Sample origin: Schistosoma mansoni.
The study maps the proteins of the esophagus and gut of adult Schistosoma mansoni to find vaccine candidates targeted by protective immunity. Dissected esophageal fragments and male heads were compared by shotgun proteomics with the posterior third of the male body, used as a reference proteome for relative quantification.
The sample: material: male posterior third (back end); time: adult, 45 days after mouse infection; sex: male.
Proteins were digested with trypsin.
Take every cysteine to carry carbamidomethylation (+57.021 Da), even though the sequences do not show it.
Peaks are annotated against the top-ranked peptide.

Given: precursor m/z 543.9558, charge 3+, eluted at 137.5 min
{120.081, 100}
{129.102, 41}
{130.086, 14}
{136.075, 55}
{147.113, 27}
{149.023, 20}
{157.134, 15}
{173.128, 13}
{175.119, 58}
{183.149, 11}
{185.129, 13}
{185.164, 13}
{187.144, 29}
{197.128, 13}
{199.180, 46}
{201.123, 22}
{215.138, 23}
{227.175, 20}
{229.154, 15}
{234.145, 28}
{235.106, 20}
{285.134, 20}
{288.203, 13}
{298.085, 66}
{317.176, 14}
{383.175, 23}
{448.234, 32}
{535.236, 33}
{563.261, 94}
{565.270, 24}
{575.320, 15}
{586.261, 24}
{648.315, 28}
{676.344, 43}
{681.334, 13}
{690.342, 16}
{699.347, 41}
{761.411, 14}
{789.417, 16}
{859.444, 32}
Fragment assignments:
- immonium F, 120.081
- y1-18, 129.102
- b6, 699.347
- y5, 535.236
- y2, 234.145
- y6, 648.315
- y1, 147.113
- b5, 586.261
- b2, 285.134
- y1-17, 130.086
- y7, 761.411
- b6-18, 681.334
Putative peptide: FHTEALVALLADDSK [near certain]
Modified residues: none | Molecular formula: C73H116N18O24 | Monoisotopic mass: 1628.8410 Da | Precursor error: +2.8 ppm | Matched intensity: 33% | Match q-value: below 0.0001 | Source protein: Eukaryotic peptide chain release factor subunit 1 (G4LVG1)